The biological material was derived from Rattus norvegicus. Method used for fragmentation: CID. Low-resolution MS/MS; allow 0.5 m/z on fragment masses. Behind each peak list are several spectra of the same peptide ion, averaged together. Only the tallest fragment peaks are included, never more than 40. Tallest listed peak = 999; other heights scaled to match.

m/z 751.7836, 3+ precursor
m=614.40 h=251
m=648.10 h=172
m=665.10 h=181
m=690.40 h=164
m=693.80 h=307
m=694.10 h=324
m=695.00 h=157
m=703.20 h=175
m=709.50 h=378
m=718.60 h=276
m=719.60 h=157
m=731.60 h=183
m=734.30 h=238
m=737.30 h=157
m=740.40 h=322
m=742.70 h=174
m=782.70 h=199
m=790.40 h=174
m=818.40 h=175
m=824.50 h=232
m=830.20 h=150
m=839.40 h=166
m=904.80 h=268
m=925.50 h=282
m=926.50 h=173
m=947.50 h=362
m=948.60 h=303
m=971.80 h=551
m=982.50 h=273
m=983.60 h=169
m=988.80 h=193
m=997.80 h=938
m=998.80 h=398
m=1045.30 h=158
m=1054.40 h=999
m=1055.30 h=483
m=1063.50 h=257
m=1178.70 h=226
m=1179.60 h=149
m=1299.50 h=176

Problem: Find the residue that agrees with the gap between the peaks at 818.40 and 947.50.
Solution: It works out to 129.10, which fits glutamate (E) (residue mass 129.04).

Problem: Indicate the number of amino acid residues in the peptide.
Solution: Residues: 21.

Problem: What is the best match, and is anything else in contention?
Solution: VGTTRVPLTGPVKEKIMSVIK - secure, 99%

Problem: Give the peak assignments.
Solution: 614.40: b6, 665.10: y12^2, 690.40: y6, 709.50: b14-H2O^2, 718.60: b14^2, 782.70: b15^2, 818.40: y7, 824.50: b8, 830.20: b16-H2O^2, 904.80: b17^2, 925.50: b9, 926.50: b9 iso1, 947.50: y8, 982.50: b10, 983.60: b10 iso1, 988.80: b19-H2O^2, 997.80: b19^2, 1045.30: b20-H2O^2, 1054.40: b20^2, 1178.70: b12, 1179.60: b12 iso1

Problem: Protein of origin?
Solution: Sarcoplasmic/endoplasmic reticulum calcium ATPase 1 (Atp2a1, Q64578), residues 530 to 550.

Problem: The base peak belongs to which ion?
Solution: You are looking at b20^2 at m/z 1054.40, which corresponds to the first 20 residues (VGTTRVPLTGPVKEKIMSVI), charge 2+.

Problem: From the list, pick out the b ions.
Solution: b6, b8, b9, b10, b12, b14, b15, b17, b19 and b20.

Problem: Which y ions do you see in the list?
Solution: y6, y7, y8 and y12.